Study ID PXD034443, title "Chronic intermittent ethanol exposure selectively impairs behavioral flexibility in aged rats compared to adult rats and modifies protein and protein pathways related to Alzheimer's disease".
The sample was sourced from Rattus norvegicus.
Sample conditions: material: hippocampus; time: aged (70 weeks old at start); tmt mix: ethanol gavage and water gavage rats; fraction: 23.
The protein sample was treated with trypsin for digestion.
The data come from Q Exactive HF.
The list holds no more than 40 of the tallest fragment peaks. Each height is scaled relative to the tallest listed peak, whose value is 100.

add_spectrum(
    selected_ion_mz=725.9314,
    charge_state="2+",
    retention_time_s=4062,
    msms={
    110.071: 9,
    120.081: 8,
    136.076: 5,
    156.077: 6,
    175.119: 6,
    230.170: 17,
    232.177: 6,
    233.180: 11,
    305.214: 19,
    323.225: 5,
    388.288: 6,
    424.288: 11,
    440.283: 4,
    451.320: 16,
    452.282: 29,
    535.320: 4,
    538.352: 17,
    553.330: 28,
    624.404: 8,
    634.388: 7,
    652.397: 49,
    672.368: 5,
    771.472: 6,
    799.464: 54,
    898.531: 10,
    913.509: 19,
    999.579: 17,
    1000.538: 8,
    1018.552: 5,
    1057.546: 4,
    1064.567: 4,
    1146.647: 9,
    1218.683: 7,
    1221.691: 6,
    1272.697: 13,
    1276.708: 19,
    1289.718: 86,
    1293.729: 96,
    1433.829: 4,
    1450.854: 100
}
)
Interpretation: [+304.2071]-FTVFNSK[+304.2071]
Posterior probability: 99%
Molecular formula: C56[13C]14H109N11[15N]4O17
Calculated monoisotopic mass: 1449.8477 Da
Precursor mass error: +0.4 ppm
Backbone bonds with an ion: 6 of 6
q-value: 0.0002
From protein: Embigin (Emb, O88775)
Protein positions: 131-137
Interpreted peaks: 1450.854 (parent), 799.464 (b4), 652.397 (b3), 452.282 (b1), 553.330 (b2), 913.509 (b5), 305.214 (whole tag), 999.579 (y6), 538.352 (y2), 451.320 (y1), 424.288 (a1), 898.531 (y5), 624.404 (a3), 120.081 (imm. F), 1000.538 (b6), 634.388 (b3-H2O), 771.472 (a4), 535.320 (b2-H2O)